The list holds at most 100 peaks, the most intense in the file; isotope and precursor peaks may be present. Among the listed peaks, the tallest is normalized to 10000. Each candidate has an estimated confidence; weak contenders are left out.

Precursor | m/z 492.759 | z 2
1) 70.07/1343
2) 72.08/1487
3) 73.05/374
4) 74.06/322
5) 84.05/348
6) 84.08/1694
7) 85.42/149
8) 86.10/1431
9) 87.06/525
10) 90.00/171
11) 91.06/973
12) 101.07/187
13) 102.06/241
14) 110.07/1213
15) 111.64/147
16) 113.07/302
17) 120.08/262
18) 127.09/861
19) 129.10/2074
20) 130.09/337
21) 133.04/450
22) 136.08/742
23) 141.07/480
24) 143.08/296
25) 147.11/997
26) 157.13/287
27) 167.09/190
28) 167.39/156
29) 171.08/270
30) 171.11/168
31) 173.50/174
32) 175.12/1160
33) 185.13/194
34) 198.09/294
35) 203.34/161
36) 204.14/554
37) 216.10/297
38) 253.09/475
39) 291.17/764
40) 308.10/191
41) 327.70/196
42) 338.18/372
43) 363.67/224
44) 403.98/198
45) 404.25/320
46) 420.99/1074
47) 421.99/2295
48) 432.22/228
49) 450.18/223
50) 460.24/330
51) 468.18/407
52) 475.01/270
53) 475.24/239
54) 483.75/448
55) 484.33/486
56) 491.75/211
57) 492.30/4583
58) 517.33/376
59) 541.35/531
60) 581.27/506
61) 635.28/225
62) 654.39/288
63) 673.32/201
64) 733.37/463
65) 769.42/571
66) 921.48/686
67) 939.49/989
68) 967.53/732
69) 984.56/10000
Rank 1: (+57.02)-GTDHLLSGK, probability 70%
Neutral mass: 983.503 Da
Labelled peaks:
  147.11 y1
  204.14 y2
  291.17 y3
  404.25 y4
  517.33 y5
  654.39 y6
  327.70 y6++
  769.42 y7
  216.10 b2
  468.18 b4
  581.27 b5
  129.10 y1-H2O
  130.09 y1-NH3
  198.09 b2-H2O
  450.18 b4-H2O
  87.06 a1
  483.75 precursor-H2O++
  74.06 Imm-T
  84.08 Imm-K-NH3
  86.10 Imm-L/I
  110.07 Imm-H

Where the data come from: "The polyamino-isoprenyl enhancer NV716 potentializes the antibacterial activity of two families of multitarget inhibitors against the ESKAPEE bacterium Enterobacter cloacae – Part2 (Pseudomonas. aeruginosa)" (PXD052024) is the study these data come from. The sample under study is from Pseudomonas aeruginosa BWHPSA046. Sample conditions: strain: PAO1; material: total cell lysate; extract: streptavidin enrichment of desthiobiotin-clicked proteins. Cleavage enzyme: trypsin. These spectra were measured on Q Exactive Plus. Charge deconvolution was applied to those fragments whose charge was readable.